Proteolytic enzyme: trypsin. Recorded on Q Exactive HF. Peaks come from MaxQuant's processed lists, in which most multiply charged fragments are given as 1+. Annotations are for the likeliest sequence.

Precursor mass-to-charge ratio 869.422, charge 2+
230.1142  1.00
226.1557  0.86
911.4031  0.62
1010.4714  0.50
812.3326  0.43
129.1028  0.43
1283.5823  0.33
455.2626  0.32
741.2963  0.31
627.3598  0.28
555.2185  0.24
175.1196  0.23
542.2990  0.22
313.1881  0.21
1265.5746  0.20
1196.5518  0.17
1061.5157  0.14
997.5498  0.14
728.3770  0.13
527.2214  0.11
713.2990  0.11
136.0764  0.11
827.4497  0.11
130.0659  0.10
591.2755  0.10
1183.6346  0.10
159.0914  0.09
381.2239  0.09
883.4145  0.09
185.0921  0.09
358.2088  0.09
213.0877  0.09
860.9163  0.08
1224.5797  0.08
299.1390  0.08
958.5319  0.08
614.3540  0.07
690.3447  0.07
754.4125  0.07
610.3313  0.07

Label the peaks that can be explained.
m/z 159.0914: W immonium
m/z 185.0921: int. SP
m/z 213.0877: y2-NH3
m/z 226.1557: int. PK
m/z 230.1142: y2
m/z 313.1881: int. SPK
m/z 358.2088: y3
m/z 455.2626: y4
m/z 527.2214: a6
m/z 542.2990: y5
m/z 555.2185: b6
m/z 713.2990: a7
m/z 728.3770: y6
m/z 741.2963: b7
m/z 812.3326: b8
m/z 827.4497: y7
m/z 860.9163: precursor-NH3^2+
m/z 883.4145: a9
m/z 911.4031: b9
m/z 997.5498: y9
m/z 1010.4714: b10
m/z 1183.6346: y10
m/z 1196.5518: b11
m/z 1265.5746: b12-H2O
m/z 1283.5823: b12

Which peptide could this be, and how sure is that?
1. SGASDHWAVVWSPKPN (confidence 0.99)